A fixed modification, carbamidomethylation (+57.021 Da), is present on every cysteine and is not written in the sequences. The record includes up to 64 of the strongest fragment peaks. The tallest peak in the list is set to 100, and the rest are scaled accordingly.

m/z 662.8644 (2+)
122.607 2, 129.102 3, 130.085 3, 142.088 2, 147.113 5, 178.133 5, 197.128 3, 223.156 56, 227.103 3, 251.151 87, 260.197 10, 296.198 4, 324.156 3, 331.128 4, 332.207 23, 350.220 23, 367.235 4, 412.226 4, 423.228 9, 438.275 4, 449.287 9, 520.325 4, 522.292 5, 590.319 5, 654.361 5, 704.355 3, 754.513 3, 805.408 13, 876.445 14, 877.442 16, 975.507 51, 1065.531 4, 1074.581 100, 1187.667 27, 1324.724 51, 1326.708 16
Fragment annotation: 147.113 [y1]; 260.197 [y2]; 590.319 [y5]; 704.355 [y6]; 805.408 [y7]; 876.445 [y8]; 975.507 [y9]; 1074.581 [y10]; 1187.667 [y11]; 251.151 [b2]; 350.220 [b3]; 449.287 [b4]; 520.325 [b5]; 1065.531 [b10]; 129.102 [y1-18]; 130.085 [y1-17]; 332.207 [b3-18]; 223.156 [a2]; 654.361 [precursor-17^2+]; 1324.724 [precursor]; 331.128 [int. SQD]; 877.442 [y8 M+1]
Top candidate: HLVVATNSQDLK
P(correct): 0.99
Chemical formula: C57H97N17O19
Calculated monoisotopic mass: 1323.7147 Da
Matched intensity: 88%
Backbone bonds with an ion: 9 of 11
From protein: Transducin beta-like protein 3 (LOC113492152, A0A7E5VAH3)
Protein positions: 356-367
Residues the ladder does not order: S8-D10

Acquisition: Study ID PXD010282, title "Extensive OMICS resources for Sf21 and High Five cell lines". The study covers Spodoptera frugiperda and Trichoplusia ni. Sample details: strain: High Five; material: cells; extract: tryptic peptides, high pH reversed-phase prefractionated; method: MaxQuant Andromeda peak list, HCD FTMS. Enzyme used for proteolysis: trypsin. Note that fragments of known charge are reported as if singly charged.